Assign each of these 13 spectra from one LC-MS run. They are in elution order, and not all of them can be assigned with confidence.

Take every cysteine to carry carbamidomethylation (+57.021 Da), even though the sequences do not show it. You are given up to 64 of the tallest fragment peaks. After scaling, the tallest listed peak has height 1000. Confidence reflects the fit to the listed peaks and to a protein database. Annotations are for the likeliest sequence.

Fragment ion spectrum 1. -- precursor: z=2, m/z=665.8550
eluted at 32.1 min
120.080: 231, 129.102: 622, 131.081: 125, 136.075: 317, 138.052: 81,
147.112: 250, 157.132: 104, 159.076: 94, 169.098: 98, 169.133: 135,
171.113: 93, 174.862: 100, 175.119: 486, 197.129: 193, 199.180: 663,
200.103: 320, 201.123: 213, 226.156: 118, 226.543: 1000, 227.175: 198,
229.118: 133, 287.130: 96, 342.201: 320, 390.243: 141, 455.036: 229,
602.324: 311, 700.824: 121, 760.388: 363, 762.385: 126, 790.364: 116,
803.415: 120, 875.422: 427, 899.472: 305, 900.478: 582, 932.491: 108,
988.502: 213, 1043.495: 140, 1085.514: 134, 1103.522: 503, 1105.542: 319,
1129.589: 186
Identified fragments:
ion	m/z
y1+	175.119
y3+	390.243
y5+	602.324
y7+	760.388
y8+	875.422
y9+	988.502
y10+	1103.522
b2+	227.175
b3+	342.201
y10-H2O+	1085.514
a2+	199.180
First choice: LLDLDGTPDKSR as its M+1 isotope
Chance of being right: 0.80
Next best: LIDLDGTPDKSR as its M+1 isotope (0.15)
Mass alone cannot separate the I and L versions.

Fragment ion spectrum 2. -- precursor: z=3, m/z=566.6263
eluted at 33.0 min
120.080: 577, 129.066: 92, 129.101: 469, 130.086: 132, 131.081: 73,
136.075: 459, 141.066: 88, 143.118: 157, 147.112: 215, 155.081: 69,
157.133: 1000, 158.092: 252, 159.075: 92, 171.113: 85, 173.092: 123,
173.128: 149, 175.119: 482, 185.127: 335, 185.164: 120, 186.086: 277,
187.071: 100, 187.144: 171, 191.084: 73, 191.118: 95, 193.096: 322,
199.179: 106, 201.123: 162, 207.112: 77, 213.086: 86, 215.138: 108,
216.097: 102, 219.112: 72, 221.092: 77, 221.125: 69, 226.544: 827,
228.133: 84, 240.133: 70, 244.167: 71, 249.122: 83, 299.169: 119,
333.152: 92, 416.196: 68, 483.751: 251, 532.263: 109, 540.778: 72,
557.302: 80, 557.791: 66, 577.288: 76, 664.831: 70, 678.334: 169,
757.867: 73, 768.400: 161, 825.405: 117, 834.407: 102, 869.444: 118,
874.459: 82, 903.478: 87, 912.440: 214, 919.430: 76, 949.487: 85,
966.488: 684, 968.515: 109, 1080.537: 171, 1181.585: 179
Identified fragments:
ion	m/z
y1+	175.119
y7+	869.444
y8+	966.488
y8++	483.751
y9+	1080.537
y9++	540.778
y10+	1181.585
y11++	664.831
b2+	185.127
b3+	299.169
y1-NH3+	158.092
y9-NH3++	532.263
a2+	157.133
internal-NA	186.086
internal-AF-CO	191.118
internal-TN	216.097
internal-AF	219.112
internal-FT-CO	221.125
internal-IN	228.133
internal-FT	249.122
internal-NAF	333.152
imm. F	120.080
imm. Y	136.075
First choice: AINAFTNPSTNSYK(me)R
Chance of being right: 0.60
Next best: something else (0.40)

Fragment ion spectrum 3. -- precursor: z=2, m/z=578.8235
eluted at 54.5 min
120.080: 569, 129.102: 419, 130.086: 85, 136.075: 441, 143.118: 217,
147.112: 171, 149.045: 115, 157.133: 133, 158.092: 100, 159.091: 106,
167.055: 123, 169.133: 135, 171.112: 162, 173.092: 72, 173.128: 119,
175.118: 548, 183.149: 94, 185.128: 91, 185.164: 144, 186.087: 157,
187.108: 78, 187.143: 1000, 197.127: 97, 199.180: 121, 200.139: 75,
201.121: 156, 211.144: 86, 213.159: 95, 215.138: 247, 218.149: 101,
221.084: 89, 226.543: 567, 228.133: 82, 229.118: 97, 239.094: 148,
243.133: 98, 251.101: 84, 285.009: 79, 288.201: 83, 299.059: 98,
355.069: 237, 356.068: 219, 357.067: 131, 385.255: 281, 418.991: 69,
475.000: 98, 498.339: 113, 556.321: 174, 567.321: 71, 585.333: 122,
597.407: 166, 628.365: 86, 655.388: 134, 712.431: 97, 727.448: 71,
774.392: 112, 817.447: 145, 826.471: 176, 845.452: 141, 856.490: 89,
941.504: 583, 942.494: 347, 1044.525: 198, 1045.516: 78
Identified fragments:
ion	m/z
y1+	175.118
y2+	288.201
y3+	385.255
y5+	597.407
y6+	712.431
y7+	826.471
y8+	941.504
b2+	215.138
y1-NH3+	158.092
b2-H2O+	197.127
a2+	187.143
First choice: TIDNDIVPIR as its M+1 isotope
Chance of being right: 0.99
Next best: n/a

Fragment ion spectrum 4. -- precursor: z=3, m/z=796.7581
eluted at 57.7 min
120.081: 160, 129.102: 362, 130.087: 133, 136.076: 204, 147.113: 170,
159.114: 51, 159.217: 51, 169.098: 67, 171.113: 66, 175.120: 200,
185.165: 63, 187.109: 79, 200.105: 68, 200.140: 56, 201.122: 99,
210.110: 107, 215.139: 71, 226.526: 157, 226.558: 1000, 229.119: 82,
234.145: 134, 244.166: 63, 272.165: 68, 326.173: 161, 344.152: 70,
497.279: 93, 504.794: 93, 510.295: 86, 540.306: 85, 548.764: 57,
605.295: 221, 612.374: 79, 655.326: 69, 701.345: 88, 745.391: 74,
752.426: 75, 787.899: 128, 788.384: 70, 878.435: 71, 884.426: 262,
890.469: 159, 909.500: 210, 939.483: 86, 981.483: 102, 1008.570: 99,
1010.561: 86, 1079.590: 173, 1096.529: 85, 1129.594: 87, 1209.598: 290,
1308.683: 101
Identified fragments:
ion	m/z
y1+	147.113
y2+	234.145
y4+	510.295
y8+	909.500
y9+	1008.570
y9++	504.794
y10+	1079.590
y10++	540.306
y14++	752.426
b2+	229.119
b8+	884.426
b9+	981.483
b11+	1209.598
b11++	605.295
b18++	939.483
y1-H2O+	129.102
y1-NH3+	130.087
a2+	201.122
internal-PLD	326.173
imm. Y	136.076
First choice: IDDNGNRVPLDVAVGDKVIYSK as its M+1 isotope
Chance of being right: 0.90
Next best: n/a

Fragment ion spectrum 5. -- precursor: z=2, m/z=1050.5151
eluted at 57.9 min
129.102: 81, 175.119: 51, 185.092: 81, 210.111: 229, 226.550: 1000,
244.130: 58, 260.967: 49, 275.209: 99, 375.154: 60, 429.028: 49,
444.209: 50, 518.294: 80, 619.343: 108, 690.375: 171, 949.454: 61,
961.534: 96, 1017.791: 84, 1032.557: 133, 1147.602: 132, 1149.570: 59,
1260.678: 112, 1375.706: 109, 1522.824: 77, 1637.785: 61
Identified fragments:
ion	m/z
y2+	275.209
y5+	518.294
y6+	619.343
y7+	690.375
y10+	961.534
y11+	1032.557
y12+	1147.602
y13+	1260.678
y14+	1375.706
y16+	1637.785
y1-H2O+	129.102
b2-H2O+	185.092
b5-H2O+	444.209
internal-TGTD	375.154
First choice: TTTGTDFDLDASAIATGADKK as its M+1 isotope
Chance of being right: 0.99
Next best: n/a

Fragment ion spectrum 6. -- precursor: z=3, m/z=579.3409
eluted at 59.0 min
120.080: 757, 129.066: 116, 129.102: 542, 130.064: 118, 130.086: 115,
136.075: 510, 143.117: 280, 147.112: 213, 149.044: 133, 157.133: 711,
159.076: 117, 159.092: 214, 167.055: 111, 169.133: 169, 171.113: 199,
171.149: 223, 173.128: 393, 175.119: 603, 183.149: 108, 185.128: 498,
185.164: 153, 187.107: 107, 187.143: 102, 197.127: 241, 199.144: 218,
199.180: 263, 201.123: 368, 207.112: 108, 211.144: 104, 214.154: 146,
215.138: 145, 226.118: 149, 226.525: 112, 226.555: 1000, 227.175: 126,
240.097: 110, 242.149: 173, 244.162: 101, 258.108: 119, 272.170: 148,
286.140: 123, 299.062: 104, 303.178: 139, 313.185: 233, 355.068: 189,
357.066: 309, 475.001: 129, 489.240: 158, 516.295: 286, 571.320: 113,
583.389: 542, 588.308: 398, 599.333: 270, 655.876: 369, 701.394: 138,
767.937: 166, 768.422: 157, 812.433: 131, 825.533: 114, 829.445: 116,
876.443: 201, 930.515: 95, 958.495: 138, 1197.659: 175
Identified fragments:
ion	m/z
y1+	175.119
y5+	583.389
y7+	825.533
y11+	1197.659
y11++	599.333
y12++	655.876
b2+	185.128
b3+	313.185
y14-NH3++	767.937
a2+	157.133
internal-LGD	286.140
First choice: ALQILGDEANKPLVVR
Chance of being right: 0.90
Next best: n/a

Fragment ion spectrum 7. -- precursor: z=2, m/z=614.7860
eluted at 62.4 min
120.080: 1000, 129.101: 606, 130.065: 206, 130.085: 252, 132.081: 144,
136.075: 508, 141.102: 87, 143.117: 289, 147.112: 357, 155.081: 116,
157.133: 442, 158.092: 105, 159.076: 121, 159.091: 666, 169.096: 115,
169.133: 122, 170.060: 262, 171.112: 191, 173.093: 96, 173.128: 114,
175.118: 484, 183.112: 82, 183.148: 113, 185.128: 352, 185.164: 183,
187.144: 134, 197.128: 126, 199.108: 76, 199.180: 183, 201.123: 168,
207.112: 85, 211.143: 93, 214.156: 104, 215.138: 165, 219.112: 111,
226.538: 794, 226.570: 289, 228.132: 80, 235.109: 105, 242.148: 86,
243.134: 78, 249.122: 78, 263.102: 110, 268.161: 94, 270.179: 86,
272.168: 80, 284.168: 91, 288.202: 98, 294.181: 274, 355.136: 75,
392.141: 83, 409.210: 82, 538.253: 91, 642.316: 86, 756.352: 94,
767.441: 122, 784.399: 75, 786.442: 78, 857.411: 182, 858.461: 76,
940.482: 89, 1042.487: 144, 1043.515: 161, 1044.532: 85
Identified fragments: -
First choice: not identified

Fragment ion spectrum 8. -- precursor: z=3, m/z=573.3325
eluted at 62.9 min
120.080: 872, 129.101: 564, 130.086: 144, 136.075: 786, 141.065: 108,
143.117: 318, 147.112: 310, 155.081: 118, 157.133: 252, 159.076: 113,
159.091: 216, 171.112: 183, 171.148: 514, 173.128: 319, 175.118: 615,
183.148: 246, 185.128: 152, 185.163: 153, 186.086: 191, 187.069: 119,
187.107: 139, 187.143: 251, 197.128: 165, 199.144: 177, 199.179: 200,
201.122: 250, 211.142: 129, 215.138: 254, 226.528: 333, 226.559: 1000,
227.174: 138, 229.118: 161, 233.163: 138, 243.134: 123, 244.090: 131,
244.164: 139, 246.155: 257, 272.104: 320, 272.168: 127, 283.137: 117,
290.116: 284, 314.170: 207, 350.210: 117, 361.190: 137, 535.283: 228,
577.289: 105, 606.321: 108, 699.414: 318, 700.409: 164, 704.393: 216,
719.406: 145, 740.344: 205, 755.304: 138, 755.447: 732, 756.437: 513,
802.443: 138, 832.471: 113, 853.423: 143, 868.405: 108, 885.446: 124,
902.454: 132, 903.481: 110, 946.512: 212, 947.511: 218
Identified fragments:
ion	m/z
y1+	175.118
y2+	272.168
b2+	155.081
b4+	283.137
First choice: GPAGPGQ(deam)LDIAVVRLPR as its M+1 isotope
Chance of being right: 0.25
Next best: something else (0.75)

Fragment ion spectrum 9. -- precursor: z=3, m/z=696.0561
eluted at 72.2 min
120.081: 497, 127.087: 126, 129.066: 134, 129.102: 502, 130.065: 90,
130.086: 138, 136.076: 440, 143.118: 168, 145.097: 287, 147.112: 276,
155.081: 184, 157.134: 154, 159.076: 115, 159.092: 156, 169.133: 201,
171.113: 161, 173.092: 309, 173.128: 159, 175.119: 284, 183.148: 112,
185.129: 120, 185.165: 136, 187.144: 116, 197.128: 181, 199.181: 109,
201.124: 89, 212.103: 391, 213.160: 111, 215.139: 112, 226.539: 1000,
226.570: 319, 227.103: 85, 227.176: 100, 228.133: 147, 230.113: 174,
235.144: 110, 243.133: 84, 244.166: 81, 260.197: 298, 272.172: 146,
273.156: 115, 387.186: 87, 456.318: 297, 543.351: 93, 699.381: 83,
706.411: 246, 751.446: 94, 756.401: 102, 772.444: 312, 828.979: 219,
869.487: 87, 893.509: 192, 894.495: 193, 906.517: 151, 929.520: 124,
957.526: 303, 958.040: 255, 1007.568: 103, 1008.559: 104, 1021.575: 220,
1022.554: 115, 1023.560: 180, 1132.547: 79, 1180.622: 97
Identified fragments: -
First choice: no confident match

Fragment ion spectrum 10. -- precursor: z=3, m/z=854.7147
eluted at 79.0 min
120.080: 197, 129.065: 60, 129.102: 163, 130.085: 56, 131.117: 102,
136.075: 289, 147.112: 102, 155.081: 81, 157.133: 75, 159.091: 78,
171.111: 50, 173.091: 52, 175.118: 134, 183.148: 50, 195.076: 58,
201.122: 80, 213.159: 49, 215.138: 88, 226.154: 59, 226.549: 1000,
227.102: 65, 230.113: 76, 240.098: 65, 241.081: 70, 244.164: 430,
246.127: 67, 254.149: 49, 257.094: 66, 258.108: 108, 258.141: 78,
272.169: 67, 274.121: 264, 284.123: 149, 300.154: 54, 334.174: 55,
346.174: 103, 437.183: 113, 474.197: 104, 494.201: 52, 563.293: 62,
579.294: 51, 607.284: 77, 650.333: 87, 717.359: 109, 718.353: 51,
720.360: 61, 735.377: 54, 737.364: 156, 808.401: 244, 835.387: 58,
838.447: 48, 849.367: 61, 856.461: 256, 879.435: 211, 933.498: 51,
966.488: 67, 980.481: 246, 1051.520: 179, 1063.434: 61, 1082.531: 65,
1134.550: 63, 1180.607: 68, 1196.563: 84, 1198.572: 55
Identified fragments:
ion	m/z
y1+	147.112
y2+	244.164
y6+	717.359
y9+	1082.531
y10+	1196.563
b2+	258.108
y1-H2O+	129.102
y1-NH3+	130.085
y2-H2O+	226.154
b2-H2O+	240.098
b2-NH3+	241.081
a2+	230.113
internal-EGP	284.123
internal-PFND	474.197
imm. F	120.080
imm. Y	136.075
imm. W	159.091
First choice: QEGPEFYDDWVNHEVPFNDPK
Chance of being right: 0.90
Next best: n/a

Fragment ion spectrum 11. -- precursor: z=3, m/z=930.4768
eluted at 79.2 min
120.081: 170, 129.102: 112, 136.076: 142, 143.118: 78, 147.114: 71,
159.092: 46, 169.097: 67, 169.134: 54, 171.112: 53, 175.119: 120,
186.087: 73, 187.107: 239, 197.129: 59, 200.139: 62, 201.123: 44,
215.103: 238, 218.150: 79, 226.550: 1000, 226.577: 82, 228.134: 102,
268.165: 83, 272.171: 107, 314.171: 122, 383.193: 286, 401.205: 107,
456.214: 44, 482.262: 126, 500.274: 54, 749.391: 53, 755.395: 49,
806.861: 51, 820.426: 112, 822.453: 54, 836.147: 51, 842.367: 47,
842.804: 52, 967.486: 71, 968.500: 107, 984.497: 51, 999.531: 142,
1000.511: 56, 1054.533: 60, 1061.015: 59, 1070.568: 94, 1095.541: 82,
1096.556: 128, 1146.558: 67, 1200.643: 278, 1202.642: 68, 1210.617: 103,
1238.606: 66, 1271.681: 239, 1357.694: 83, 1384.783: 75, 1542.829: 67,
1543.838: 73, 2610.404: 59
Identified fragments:
ion	m/z
y1+	147.114
y2+	218.150
y11+	1200.643
y12+	1271.681
y13+	1384.783
y15+	1542.829
y16++	822.453
y22++	1095.541
b2+	215.103
b3+	314.171
b4+	401.205
b5+	500.274
y1-H2O+	129.102
y2-H2O+	200.139
y2-NH3+	201.123
b4-H2O+	383.193
b5-H2O+	482.262
a2+	187.107
y15+ isotope	1543.838
First choice: DVVSVVADSGDTTSAIAPTEADKLIDAK as its M+1 isotope
Chance of being right: 0.90
Next best: n/a

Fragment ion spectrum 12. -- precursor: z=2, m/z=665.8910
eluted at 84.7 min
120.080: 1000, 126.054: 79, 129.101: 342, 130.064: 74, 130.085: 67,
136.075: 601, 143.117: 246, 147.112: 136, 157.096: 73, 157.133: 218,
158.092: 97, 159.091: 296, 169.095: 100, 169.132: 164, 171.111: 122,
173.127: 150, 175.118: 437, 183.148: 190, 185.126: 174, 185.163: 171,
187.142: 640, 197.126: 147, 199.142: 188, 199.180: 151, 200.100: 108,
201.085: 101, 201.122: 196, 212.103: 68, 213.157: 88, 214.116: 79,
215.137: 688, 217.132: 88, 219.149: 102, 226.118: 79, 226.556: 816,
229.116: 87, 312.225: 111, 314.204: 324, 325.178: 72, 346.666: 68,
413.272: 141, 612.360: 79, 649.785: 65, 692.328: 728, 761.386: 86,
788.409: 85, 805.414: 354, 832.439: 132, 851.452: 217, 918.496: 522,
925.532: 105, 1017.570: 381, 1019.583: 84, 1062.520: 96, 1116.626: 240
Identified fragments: -
First choice: unknown

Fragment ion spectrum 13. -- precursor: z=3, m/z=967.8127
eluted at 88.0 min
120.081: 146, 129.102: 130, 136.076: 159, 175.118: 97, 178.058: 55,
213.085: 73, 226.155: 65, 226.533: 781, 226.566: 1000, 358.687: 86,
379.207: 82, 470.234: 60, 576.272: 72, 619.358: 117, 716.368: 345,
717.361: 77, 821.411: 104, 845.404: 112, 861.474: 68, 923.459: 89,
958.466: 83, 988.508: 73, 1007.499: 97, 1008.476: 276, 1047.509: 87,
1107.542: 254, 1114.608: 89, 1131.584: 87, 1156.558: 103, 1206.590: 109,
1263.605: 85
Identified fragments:
ion	m/z
y1+	175.118
y8+	716.368
y8++	358.687
y9+	845.404
y10+	1008.476
y11+	1107.542
y12+	1206.590
imm. Y	136.076
First choice: GQAAWVAGIQDANPDLSVVYEPVGSGSGR as its M+1 isotope
Chance of being right: 0.60
Next best: something else (0.40)

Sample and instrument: Conditions of this sample: material: tomb wall material. Digestion protease: trypsin. Instrument used: Orbitrap Exploris 480.